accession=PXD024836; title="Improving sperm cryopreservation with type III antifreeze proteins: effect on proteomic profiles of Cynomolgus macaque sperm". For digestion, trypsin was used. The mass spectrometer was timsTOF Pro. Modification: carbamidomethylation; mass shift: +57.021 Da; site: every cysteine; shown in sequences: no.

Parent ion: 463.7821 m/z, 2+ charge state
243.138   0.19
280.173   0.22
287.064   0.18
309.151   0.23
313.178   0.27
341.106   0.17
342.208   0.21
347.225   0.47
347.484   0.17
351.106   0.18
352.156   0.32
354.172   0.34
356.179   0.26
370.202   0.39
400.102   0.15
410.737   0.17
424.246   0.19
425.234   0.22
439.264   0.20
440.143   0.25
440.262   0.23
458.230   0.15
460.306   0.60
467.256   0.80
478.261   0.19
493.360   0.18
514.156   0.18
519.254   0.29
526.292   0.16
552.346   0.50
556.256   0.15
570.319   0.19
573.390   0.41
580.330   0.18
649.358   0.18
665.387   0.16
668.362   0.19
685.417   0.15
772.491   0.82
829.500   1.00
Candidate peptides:
1. PGAQILSIK | very high
Elemental formula: C42H75N11O12
Monoisotopic mass: 925.5597 Da
Intensity explained: 38%
Cleavages seen: 4 of 8
Precursor neutral mass: 925.550 Da
Order not fixed by the main ion series: G2-Q4, S7-K9
Peak labels: 347.225 -> y(3); 460.306 -> y(4); 573.390 -> y(5); 829.500 -> y(8); 354.172 -> b(4); 467.256 -> b(5); 649.358 -> b(7)-H2O; 439.264 -> a(5); 370.202 -> internal-GAQI